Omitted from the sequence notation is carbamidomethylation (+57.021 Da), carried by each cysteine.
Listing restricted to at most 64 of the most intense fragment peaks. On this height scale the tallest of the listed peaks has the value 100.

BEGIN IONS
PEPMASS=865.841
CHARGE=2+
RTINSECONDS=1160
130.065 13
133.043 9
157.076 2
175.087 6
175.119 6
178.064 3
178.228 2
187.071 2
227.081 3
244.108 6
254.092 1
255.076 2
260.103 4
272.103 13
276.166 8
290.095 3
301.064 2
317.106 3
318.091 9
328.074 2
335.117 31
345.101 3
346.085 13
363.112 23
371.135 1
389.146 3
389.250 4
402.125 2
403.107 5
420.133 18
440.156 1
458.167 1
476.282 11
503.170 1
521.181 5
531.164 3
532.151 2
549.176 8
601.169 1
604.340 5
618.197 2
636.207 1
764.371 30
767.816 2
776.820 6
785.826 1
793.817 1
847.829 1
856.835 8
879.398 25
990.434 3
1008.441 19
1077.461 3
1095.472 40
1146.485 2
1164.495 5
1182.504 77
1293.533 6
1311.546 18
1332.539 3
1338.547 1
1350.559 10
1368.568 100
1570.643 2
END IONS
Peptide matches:
  CW[Oxidation]GESSEDCQSLTR (0.90)
Theoretical neutral mass: 1729.6672 Da
Matched intensity: 83%
Bonds covered: 13 of 13
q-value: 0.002
From protein: Receptor tyrosine-protein kinase erbB-2 (ERBB2, P04626)
Location: 204-217
Precursor neutral mass: 1729.667 Da
Peak assignments: 175.119 y1 +R, 276.166 y2 +T, 389.250 y3 +L, 476.282 y4 +S, 604.340 y5 +Q, 764.371 y6 +C, 879.398 y7 +D, 1008.441 y8 +E, 1095.472 y9 +S, 1182.504 y10 +S, 1311.546 y11 +E, 1368.568 y12 +G, 1570.643 y13 +W[Oxidation], 785.826 y13^2, 363.112 b2 +CW[Oxidation], 420.133 b3 +G, 549.176 b4 +E, 636.207 b5 +S, 990.434 y8-H2O, 1077.461 y9-H2O, 1164.495 y10-H2O, 1293.533 y11-H2O, 1350.559 y12-H2O, 776.820 y13-H2O^2, 345.101 b2-H2O, 402.125 b3-H2O, 531.164 b4-H2O, 618.197 b5-H2O, 133.043 a1, 335.117 a2, 521.181 a4, 856.835 prec-H2O^2, 187.071 GE internal, 260.103 W[Oxidation]G internal, 371.135 W[Oxidation]GE-H2O internal, 389.146 W[Oxidation]GE internal

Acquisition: This sample is of Homo sapiens origin. The study maps site-specific N-glycosylation of the ErbB2 receptor in gastric cancer cells and asks how ST6Gal1-mediated alpha2,6-sialylation affects trastuzumab sensitivity. ErbB2 was immunoprecipitated from NCI-N87 wild-type and three CRISPR ST6GAL1 knockout clones (two biological replicates), gel-purified and analysed by glycoproteomics. ErbB2 immunoprecipitation, SDS-PAGE, ~185 kDa band excised, reduced, alkylated, in-gel trypsin digestion; nanoLC C18 on Orbitrap Fusion Lumos, top-10 DDA with HexNAc oxonium ion (m/z 204.087) triggered stepped HCD and CID. Experimental condition: material: ErbB2 immunoprecipitate, gel band. Protease: trypsin. Which fragmentation method? HCD.